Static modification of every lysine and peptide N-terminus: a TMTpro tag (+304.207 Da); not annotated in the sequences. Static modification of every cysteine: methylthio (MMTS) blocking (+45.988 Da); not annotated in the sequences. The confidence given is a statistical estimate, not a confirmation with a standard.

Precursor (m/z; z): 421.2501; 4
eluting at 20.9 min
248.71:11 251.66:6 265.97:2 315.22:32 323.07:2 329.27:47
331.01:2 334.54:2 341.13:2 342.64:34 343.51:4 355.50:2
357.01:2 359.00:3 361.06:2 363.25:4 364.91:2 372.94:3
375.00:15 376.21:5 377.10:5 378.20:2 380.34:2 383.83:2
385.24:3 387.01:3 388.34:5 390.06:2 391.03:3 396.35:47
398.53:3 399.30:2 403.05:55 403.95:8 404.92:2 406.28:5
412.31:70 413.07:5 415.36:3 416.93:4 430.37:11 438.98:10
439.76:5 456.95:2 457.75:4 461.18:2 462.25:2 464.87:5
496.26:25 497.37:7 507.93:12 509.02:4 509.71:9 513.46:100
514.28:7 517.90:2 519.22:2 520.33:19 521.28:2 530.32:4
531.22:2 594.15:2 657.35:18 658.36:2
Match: ASGHPKPHSR (prob. 0.95)
Modifications: only the fixed ones | Matched intensity: 47% | Protein: Melatonin-related receptor (GPR50, Q13585) | Residues: 382-391 | Precursor neutral mass: 1680.971 Da
Ion assignments: 513.46 = y(6)++, 329.27 = b(4)++, 396.35 = b(6)+++, 342.64 = y(6)+++, 496.26 = y(4), 520.33 = b(3), 657.35 = b(4), 248.71 = y(4)++, 497.37 = y(4) isotope, 521.28 = b(3) isotope, 658.36 = b(4) isotope

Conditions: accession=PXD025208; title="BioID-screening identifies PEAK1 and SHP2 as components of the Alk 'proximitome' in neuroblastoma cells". Sample species: Homo sapiens. Streptavidin pull-down of biotinylated proteins, on-bead LysC/trypsin digestion, TMTpro 16-plex labelling, high-pH reversed-phase fractionation into 5 fractions; nanoLC C18 on Orbitrap Fusion Lumos, SPS-MS3 reporter quantitation. Recorded for this sample: strain: neuroblastoma cell line expressing inducible ALK-BirA*; material: cells; extract: streptavidin pull-down of biotinylated proteins. The digesting enzyme was trypsin. MS instrument: Orbitrap Fusion Lumos | fragmentation: CID. Fragment tolerance: 0.5 m/z.